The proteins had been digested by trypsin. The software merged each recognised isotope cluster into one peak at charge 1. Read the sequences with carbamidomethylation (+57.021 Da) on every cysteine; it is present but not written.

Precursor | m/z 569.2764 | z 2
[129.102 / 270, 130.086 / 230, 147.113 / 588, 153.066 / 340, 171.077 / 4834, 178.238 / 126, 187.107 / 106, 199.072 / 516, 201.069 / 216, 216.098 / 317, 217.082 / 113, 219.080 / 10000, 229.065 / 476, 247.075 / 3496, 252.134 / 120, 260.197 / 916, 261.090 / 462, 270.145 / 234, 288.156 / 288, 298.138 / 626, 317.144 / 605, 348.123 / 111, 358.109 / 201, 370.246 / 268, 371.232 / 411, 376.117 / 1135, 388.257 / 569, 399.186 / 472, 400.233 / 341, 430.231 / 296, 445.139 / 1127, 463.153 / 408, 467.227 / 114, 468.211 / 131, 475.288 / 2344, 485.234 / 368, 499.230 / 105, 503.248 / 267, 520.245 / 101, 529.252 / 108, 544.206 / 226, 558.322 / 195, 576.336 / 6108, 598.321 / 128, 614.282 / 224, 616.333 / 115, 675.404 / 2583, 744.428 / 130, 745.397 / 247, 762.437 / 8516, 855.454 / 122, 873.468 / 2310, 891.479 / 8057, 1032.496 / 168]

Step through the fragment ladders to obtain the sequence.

For the precursor at m/z 569.2764 in charge state 2+, the neutral mass is 1136.538 Da.

y ladder from the C-terminus, baseline water + proton = 19.018:
y1 147.113: +128.095 = K
y2 260.197: +113.084 = L/I
y3 388.257: +128.060 = Q
y4 475.288: +87.031 = S
y5 576.336: +101.048 = T
y6 675.404: +99.068 = V
y7 762.437: +87.033 = S
y8 891.479: +129.042 = E
Going from the last y ion to the whole peptide (MH+): 246.07 = a gap consistent with D + M

Reading the b ions from the N-terminus, with a proton (1.007) as the start:
b2 247.075: +246.068 = a gap consistent with D + M
b3 376.117: +129.042 = E
b4 463.153: +87.036 = S

That gives {246.068}ESVTSQLK; these steps do not settle the rest. Any L could be I.

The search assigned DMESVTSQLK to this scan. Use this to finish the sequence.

DM accounts for the 246.068 gap (calc. 246.067).
Total: 1136.538 Da calculated, 1136.538 Da from the precursor.

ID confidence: high
Peak identities: y1 = 147.11 | y2 = 260.20 | y3 = 388.26 | y4 = 475.29 | y5 = 576.34 | y6 = 675.40 | y7 = 762.44 | y8 = 891.48 | b2 = 247.08 | b3 = 376.12 | b4 = 463.15 | y1-H2O = 129.10 | y1-NH3 = 130.09 | y3-H2O = 370.25 | y3-NH3 = 371.23 | y5-H2O = 558.32 | y7-H2O = 744.43 | y8-H2O = 873.47 | y9-NH3++ = 503.25 | b2-H2O = 229.07 | b3-H2O = 358.11 | b4-H2O = 445.14 | b5-H2O = 544.21 | a2 = 219.08 | a3 = 348.12 | int(SV) = 187.11 | int(ES-H2O) = 199.07 | int(SQ) = 216.10 | int(ES) = 217.08 | int(ME) = 261.09 | int(SVT-H2O) = 270.15 | int(SVT) = 288.16 | int(TSQ) = 317.14 | int(TSQL) = 430.23